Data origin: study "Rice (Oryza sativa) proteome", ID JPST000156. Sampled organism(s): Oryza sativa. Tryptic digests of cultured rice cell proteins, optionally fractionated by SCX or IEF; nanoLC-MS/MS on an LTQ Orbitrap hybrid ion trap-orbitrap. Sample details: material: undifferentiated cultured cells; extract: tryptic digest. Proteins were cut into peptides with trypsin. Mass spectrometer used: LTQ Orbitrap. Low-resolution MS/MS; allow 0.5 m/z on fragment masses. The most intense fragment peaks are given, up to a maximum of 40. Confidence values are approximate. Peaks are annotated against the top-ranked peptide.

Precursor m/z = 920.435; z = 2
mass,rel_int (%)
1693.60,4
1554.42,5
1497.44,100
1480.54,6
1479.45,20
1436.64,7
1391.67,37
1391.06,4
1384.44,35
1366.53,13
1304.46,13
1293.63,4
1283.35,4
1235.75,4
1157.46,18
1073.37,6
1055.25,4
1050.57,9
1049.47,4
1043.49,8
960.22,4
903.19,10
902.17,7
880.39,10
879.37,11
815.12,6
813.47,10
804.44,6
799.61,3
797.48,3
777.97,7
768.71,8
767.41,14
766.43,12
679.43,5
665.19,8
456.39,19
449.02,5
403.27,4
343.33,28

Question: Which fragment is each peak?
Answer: {"343.33": "y3", "449.02": "b4", "456.39": "y4", "665.19": "b6-H2O", "768.71": "y13-H2O^2", "777.97": "y13^2", "797.48": "b7", "799.61": "y7", "804.44": "y14-H2O^2", "813.47": "y14^2", "1043.49": "y9", "1157.46": "y10", "1304.46": "y11", "1366.53": "b12-H2O", "1384.44": "b12", "1391.67": "y12", "1479.45": "b13-H2O", "1497.44": "b13", "1693.60": "b15"}

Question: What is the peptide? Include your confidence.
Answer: DVAYSFNDEDEVLPVK (99%)

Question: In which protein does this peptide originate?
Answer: FACT complex subunit SPT16 (SPT16, Q7X923), residues 442 to 457 (shared; other genes: 2).

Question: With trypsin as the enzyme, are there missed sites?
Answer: None present.

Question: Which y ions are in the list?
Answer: y3, y4, y7, y9, y10, y11, y12, y13 and y14.

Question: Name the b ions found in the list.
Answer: b4, b7, b12, b13 and b15.